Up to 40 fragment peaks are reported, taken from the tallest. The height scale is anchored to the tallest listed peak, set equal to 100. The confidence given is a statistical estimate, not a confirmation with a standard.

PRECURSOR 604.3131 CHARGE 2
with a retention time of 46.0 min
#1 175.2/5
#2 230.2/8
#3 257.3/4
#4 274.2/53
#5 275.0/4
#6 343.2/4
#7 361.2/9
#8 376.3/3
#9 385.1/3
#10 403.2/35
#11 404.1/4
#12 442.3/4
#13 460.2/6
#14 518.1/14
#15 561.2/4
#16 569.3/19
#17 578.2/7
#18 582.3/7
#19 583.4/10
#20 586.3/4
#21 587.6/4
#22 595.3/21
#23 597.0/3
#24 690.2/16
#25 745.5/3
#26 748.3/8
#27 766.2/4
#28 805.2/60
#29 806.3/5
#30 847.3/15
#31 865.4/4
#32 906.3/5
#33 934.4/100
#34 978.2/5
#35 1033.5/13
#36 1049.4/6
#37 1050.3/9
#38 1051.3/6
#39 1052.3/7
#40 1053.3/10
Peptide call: [+229.1629]-MVTEDEVR
Probability correct: 99%
Molecular formula: C47[13C]4H87N12[15N]O18S
Theoretical neutral mass: 1206.6117 Da
Error: -0.1 ppm
Explained intensity: 75%
From protein: Large ribosomal subunit protein mL39 (Mrpl39, Q9JKF7)
Position in protein: 320-327
Precursor neutral mass: 1206.612 Da
Marked peaks:
#1 175.2/5 "y(1)"
#2 230.2/8 "?"
#3 257.3/4 "?"
#4 274.2/53 "y(2)"
#5 275.0/4 "?"
#6 343.2/4 "?"
#7 361.2/9 "b(1)"
#8 376.3/3 "?"
#9 385.1/3 "y(3)-H2O"
#10 403.2/35 "y(3)"
#11 404.1/4 "y(3) iso1"
#12 442.3/4 "b(2)-H2O"
#13 460.2/6 "b(2)"
#14 518.1/14 "y(4)"
#15 561.2/4 "b(3)"
#16 569.3/19 "?"
#17 578.2/7 "?"
#18 582.3/7 "?"
#19 583.4/10 "?"
#20 586.3/4 "?"
#21 587.6/4 "?"
#22 595.3/21 "precursor-H2O++"
#23 597.0/3 "?"
#24 690.2/16 "b(4)"
#25 745.5/3 "?"
#26 748.3/8 "y(6)"
#27 766.2/4 "?"
#28 805.2/60 "b(5)"
#29 806.3/5 "b(5) iso1"
#30 847.3/15 "y(7)"
#31 865.4/4 "?"
#32 906.3/5 "a(6)"
#33 934.4/100 "b(6)"
#34 978.2/5 "?"
#35 1033.5/13 "b(7)"
#36 1049.4/6 "?"
#37 1050.3/9 "?"
#38 1051.3/6 "?"
#39 1052.3/7 "?"
#40 1053.3/10 "?"

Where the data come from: Derived from Mus musculus. Protease: trypsin. Fragmentation: CID. Fragment m/z values are accurate only to about 0.5.